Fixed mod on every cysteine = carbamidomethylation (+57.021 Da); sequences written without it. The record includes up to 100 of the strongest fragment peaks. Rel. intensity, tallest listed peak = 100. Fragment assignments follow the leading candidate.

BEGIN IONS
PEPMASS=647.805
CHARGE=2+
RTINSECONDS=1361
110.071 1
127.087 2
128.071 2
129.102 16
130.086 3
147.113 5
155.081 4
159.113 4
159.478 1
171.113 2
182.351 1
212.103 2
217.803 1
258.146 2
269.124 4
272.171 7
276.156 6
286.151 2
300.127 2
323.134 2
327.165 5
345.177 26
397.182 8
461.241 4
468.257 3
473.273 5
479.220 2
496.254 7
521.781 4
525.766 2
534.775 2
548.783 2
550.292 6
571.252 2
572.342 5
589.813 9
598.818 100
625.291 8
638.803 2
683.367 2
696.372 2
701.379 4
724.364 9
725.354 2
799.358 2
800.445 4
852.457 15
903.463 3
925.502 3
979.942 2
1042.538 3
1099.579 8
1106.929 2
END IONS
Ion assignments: 147.113 = y1 +K; 276.156 = y2 +E; 571.252 = y4 +KS[Phospho]; 799.358 = y6 +EV; 155.081 = b2 +PG; 212.103 = b3 +G; 269.124 = b4 +G; 397.182 = b5 +Q; 496.254 = b6 +V; 625.291 = b7 +E; 724.364 = b8 +V; 852.457 = b9 +K; 129.102 = y1-H2O; 130.086 = y1-NH3; 258.146 = y2-H2O; 345.177 = y3-H3PO4; 473.273 = y4-H3PO4; 572.342 = y5-H3PO4; 701.379 = y6-H3PO4; 800.445 = y7-H3PO4; 521.781 = y10-H3PO4(2+); 1099.579 = y11-H3PO4; 550.292 = y11-H3PO4(2+); 479.220 = b6-NH3; 461.241 = b10-H3PO4(2+); 525.766 = b11-H3PO4(2+); 127.087 = a2; 468.257 = a6; 696.372 = a8; 598.818 = precursor-H3PO4(2+); 638.803 = precursor-H2O(2+); 300.127 = GGGQ internal
Top candidate: PGGGQVEVKS[Phospho]EK - 99%
PTMs: phosphorylation on S10; Elemental formula: C51H88N15O22P; Calculated mass: 1293.5966 Da; Backbone bonds with an ion: 10 of 11; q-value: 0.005; Source protein: Microtubule-associated protein tau (MAPT, P10636); Position in protein: 649-660; Species: Homo sapiens; Neutral mass: 1293.595 Da; Order taken from the database: P1-G2

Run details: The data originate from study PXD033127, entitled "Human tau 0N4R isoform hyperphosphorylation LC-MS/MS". The sample was obtained from Homo sapiens. Conditions of this sample: material: recombinant tau 0N4R protein; genotype: wild type tau; treatment: PKA then SAPK4 phosphorylation. Digestion of the proteins employed trypsin. Instrument = Q Exactive.